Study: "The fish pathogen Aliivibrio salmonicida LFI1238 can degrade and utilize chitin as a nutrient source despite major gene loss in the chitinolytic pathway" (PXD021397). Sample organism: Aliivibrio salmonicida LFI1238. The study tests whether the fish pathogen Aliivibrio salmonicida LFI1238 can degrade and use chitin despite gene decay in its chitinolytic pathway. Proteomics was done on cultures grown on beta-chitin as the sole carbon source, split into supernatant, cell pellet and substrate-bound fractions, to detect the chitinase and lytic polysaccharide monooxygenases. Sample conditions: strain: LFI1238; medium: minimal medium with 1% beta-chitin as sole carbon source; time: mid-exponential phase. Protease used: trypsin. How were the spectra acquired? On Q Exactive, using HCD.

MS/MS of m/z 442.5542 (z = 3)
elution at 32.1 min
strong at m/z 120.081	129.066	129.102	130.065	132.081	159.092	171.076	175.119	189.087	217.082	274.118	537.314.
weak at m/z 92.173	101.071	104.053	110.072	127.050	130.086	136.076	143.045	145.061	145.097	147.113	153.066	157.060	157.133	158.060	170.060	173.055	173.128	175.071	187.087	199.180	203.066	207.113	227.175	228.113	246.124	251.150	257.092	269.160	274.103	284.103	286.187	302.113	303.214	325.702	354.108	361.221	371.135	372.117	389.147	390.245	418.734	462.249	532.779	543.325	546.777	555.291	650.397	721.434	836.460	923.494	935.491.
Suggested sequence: TDWSDAIFSKR
Match probability: 0.99
Elemental formula: C59H88N16O19 | Theoretical neutral mass: 1324.6412 Da | Mass error: -0.3 ppm | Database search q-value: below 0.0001 | Organism: Aliivibrio salmonicida | Neutral mass: 1324.641 Da | Residues whose order the peaks leave open: T1-D2
Annotated peaks:
175.119,y1
303.214,y2
390.245,y3
537.314,y4
269.160,y4 2+
650.397,y5
325.702,y5 2+
721.434,y6
361.221,y6 2+
836.460,y7
418.734,y7 2+
923.494,y8
462.249,y8 2+
555.291,y9 2+
217.082,b2
286.187,y2-NH3
546.777,y9-NH3 2+
189.087,a2
175.071,int(SD-CO)
203.066,int(SD)
246.124,int(WS-CO)
274.103,int(SDA)
274.118,int(WS)
302.113,int(DW)
371.135,int(DWS-H2O)
389.147,int(DWS)
120.081,immonium F
159.092,immonium W